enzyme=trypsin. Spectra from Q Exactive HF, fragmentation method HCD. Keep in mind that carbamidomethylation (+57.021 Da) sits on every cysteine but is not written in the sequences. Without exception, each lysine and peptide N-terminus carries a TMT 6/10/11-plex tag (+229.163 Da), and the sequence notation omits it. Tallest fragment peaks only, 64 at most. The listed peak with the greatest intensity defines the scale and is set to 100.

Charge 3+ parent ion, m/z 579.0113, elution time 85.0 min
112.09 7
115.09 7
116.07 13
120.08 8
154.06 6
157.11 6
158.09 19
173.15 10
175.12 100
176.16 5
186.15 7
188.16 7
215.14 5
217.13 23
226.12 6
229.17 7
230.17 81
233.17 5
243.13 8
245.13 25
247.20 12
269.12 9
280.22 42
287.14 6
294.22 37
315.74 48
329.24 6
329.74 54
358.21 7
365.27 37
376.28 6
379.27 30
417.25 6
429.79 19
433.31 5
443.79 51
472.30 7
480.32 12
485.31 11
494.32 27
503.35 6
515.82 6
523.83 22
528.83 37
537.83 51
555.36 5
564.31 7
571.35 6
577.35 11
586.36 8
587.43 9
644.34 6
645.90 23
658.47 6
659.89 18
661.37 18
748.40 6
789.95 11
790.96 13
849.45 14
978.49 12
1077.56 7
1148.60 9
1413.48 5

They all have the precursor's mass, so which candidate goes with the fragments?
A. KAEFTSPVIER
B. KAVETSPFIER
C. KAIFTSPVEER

B = KAVETSPFIER. Matched b and y ions per candidate: 9 for A, 19 for B and 7 for C.

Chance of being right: 0.99
Peak labels: 175.12: y1, 230.17: cleaved tag, 329.74: b2^2+, 443.79: b4^2+, 537.83: b6^2+, 294.22: b1^2+, 528.83: b6-H2O^2+, 379.27: b3^2+, 494.32: b5^2+, 245.13: internal-PF, 217.13: internal-PF-CO, 158.09: y1-NH3, 661.37: y5, 659.89: b8^2+, 849.45: y7, 978.49: y8, 577.35: b7-H2O^2+, 485.31: b5-H2O^2+, 587.43: b1, 1148.60: y10, 586.36: b7^2+, 243.13: internal-IE, 120.08: imm(F), 358.21: internal-PFI, 1077.56: y9, 564.31: y4, 112.09: imm(R-NH3), 417.25: y3, 287.14: y2-NH3, 157.11: y1-H2O, 644.34: y5-NH3, 748.40: y6, 658.47: b2, 215.14: internal-IE-CO